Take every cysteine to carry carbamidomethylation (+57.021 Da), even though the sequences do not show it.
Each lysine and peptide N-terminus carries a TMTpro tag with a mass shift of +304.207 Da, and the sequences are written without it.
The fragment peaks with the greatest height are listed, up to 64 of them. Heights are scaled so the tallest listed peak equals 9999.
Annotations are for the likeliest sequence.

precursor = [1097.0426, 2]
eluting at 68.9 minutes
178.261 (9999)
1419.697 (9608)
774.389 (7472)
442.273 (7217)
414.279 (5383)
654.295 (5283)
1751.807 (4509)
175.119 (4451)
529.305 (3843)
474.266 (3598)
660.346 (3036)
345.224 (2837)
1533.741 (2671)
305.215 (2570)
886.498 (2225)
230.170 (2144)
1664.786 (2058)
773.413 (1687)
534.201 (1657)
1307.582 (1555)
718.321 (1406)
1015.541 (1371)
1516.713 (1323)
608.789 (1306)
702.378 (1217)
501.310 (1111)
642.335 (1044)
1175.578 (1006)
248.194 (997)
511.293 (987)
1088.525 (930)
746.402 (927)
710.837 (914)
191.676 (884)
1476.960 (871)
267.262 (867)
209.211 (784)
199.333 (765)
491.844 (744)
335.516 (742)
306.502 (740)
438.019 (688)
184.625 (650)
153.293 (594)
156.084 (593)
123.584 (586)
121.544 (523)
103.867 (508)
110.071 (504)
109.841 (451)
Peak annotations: 175.12 y1; 345.22 y3; 474.27 y4; 702.38 y6; 773.41 y7; 886.50 y8; 1015.54 y9; 1175.58 y10; 1419.70 y12; 1533.74 y13; 1664.79 y14; 1751.81 y15; 442.27 b1; 529.31 b2; 660.35 b3; 774.39 b4; 1307.58 b8; 654.30 b8^2; 710.84 b9^2; 1516.71 y13-NH3; 511.29 b2-H2O; 642.34 b3-H2O; 414.28 a1; 501.31 a2; 1088.53 prec-NH3^2; 534.20 int. PFCE; 718.32 int. PFCEIA; 110.07 immonium H; 305.22 intact tag
First choice: HSMNPFCEIAVEEAVR (confidence 99%)
Modified residues: only the fixed ones; Formula: C88[13C]7H150N24[15N]2O29S2; Intensity explained: 76%; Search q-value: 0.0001; Measured neutral mass: 2192.071 Da; Order taken from the database: P5-F6, V11-E12, A14-V15

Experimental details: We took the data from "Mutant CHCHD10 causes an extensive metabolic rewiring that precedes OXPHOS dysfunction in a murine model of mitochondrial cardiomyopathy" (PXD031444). This sample is of Mus musculus origin. The digesting enzyme was trypsin. Mass spectrometer Orbitrap Fusion Lumos, fragmentation HCD.